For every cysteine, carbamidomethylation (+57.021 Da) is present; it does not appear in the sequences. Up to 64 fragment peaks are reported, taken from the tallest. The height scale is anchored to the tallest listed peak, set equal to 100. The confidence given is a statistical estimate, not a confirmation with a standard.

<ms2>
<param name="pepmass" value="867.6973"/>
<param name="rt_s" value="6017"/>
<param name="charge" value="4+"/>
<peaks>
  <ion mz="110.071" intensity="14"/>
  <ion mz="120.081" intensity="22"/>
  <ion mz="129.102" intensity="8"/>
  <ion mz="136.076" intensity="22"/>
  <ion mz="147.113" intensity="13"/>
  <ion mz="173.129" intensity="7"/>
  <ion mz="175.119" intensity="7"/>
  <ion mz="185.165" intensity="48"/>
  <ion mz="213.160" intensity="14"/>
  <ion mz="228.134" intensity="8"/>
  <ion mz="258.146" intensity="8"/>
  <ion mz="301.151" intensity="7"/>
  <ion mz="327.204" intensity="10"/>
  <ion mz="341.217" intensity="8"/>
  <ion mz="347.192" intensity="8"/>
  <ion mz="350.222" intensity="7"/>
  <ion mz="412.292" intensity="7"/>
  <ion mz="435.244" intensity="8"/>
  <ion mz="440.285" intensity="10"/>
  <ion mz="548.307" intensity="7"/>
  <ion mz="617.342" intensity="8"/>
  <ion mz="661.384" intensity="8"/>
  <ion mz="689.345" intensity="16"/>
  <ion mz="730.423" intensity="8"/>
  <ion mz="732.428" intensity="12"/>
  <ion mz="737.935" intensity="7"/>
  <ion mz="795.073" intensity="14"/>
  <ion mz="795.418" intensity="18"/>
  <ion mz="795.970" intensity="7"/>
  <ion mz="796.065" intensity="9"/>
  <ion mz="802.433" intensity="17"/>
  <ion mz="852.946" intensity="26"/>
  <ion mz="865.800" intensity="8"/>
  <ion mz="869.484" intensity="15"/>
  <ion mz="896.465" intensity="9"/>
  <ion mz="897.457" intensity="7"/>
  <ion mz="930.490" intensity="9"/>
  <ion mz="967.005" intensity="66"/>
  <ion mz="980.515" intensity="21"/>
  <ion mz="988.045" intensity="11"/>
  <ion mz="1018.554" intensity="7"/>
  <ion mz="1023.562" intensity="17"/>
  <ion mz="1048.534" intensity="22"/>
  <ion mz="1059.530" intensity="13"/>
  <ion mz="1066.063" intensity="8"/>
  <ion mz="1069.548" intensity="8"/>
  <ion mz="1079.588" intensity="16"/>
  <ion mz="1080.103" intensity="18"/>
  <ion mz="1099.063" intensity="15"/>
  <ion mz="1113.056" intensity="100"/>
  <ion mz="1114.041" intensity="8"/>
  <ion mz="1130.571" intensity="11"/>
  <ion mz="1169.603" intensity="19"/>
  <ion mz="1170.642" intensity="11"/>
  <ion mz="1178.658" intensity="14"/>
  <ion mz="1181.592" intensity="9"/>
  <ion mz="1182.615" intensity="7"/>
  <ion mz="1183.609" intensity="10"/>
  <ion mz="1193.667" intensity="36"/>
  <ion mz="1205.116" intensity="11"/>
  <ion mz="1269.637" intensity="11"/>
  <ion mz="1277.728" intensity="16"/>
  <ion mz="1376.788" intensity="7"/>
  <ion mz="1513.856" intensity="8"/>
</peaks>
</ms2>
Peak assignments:
147.113 → y1
347.192 → y3
689.345 → y6
802.433 → y7
930.490 → y8
1059.530 → y9
1130.571 → y10
852.946 → b14++
967.005 → b16++
1048.534 → b17++
1113.056 → b18++
1169.603 → b19++
1205.116 → b20++
1269.637 → b21++
129.102 → y1-H2O
258.146 → y2-H2O
228.134 → internal LN
341.217 → internal LNL
120.081 → Imm-F
136.076 → Imm-Y
Peptide call: GFMYDRPLRLNLLDLDYELAEQLDNIAEK
Confidence in the match: 90%
Other possibilities: nothing close
Molecular formula: C155H243N39O49S
Calculated monoisotopic mass: 3466.7443 Da
Precursor error: +4.6 ppm
Intensity explained: 44%
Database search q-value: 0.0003
Source protein: Collagen alpha-3(VI) chain (Col6a3, E9PWQ3)
Residues: 1996-2024
Organism: Mus musculus

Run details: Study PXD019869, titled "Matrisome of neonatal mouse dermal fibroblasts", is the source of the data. The sample under study is from Mus musculus. Experimental condition: material: extracellular matrix deposited by neonatal dermal fibroblasts; genotype: wild type; extract: decellularized matrix, urea solubilized, deglycosylated, Lys-C/trypsin digest. Protease: trypsin. Mass spectrometer: LTQ Orbitrap Velos.